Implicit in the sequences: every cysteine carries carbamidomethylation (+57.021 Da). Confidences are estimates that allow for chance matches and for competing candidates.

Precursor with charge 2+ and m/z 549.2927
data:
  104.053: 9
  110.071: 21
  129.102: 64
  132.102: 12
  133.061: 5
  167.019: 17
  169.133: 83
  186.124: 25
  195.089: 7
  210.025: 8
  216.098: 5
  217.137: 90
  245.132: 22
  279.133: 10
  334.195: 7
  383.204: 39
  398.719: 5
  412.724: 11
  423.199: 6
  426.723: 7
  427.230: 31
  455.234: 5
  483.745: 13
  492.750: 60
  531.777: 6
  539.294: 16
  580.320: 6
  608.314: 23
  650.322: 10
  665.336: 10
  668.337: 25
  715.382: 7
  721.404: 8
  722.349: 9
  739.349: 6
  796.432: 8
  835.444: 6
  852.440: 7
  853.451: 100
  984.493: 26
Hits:
  LMGKEGVHGGL (confidence 99%)
Error: +0.8 ppm
Bonds covered: 9 of 10
Protein's organism: Homo sapiens
Stretches of unproven order: G6-V7
What each peak is: imm(M) at 104.053 | imm(H) at 110.071 | y1 at 132.102 | internal GK at 186.124 | internal HG at 195.089 | a2 at 217.137 | b2 at 245.132 | y4 at 383.204 | y8++ at 398.719 | internal EGVH at 423.199 | b8++ at 426.723 | y9++ at 427.230 | b9++ at 455.234 | b10++ at 483.745 | y10++ at 492.750 | y6 at 539.294 | y7-H2O at 650.322 | y7 at 668.337 | b7 at 715.382 | y8 at 796.432 | y9-H2O at 835.444 | b8 at 852.440 | y9 at 853.451 | y10 at 984.493

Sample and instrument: The sample was obtained from Homo sapiens. Sample conditions: material: prefrontal cortex, sarkosyl-insoluble filament extract; clinical group: FTLD-TDP type C; extract: sarkosyl-insoluble, chymotrypsin digest; fraction: 2. The proteins underwent chymotrypsin digestion. Mass spectrometer Q Exactive Plus, fragmentation HCD.